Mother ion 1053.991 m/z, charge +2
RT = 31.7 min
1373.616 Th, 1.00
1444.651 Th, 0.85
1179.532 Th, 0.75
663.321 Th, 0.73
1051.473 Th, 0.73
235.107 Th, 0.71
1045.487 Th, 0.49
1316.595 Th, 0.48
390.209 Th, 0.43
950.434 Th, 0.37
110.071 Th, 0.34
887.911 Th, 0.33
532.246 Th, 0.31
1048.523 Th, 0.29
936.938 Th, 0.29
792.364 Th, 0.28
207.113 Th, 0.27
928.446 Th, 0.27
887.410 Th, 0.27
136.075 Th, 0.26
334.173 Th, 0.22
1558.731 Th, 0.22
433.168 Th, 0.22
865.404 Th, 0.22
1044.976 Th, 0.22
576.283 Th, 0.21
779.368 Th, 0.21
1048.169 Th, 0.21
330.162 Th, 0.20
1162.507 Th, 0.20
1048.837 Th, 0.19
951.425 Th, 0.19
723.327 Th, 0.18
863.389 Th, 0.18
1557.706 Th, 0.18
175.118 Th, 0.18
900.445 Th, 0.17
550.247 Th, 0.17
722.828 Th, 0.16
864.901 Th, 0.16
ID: YAVSELAGHQTSAESWGTGR
Confidence: almost certain
Modifications: none; Calculated monoisotopic mass: 2105.9766 Da; Intensity explained: 86%; Protein match: Large ribosomal subunit protein uL4 (RPL4, P36578); Residues: 52-71; Organism: Homo sapiens; Observed mass: 2105.967 Da; Order not shown by the fragments: Y1-A2, S4-E5, L6-A7, T18-G19
Fragment matches:
1373.616: y13
1444.651: b14
1179.532: y11
663.321: y6
1051.473: y10
235.107: b2
1045.487: parent-NH3 2+
1316.595: y12
390.209: y4
950.434: y9
110.071: imm H
887.911: b17 2+
532.246: b5-H2O
936.938: y18 2+
792.364: y7
207.113: a2
928.446: b9
887.410: y17 2+
136.075: imm Y
334.173: b3
1044.976: parent-H2O 2+
576.283: y5
779.368: y15 2+
330.162: int(SEL)
1162.507: y11-NH3
723.327: b14 2+ isotope
863.389: y8
1557.706: y15
175.118: y1
550.247: b5
722.828: b14 2+

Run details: The material is from Homo sapiens. Sample conditions: run type: fraction series; strain: HCCLM3; material: cells; health: hepatocellular carcinoma; method: Q Exactive, data-dependent LC-MS/MS. The fragments were produced by HCD.